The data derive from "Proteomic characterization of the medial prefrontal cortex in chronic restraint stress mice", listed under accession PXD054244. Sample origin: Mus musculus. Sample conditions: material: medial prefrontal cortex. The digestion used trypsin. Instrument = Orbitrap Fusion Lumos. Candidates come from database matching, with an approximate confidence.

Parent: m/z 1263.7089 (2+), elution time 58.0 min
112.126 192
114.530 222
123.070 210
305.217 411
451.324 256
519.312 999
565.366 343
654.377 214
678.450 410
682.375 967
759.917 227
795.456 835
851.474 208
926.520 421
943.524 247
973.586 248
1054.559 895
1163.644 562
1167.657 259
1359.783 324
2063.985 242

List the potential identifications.
[+304.2071]-VDYIMQLPVPMDAALNK[+304.2071], 99%

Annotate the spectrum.
451.324 -> y1, 565.366 -> y2, 678.450 -> y3, 1163.644 -> y8, 519.312 -> b2, 682.375 -> b3, 795.456 -> b4, 1054.559 -> b6, 654.377 -> a3, 305.217 -> tag ion

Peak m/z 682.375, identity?
The identity of the m/z 682.375 peak is b3: the first 3 residues (VDY), charge 1+.

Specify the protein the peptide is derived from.
Ubiquitin carboxyl-terminal hydrolase 5 (Usp5, P56399), residues 483 to 499.

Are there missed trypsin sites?
No, none.

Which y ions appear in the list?
y1, y2, y3 and y8.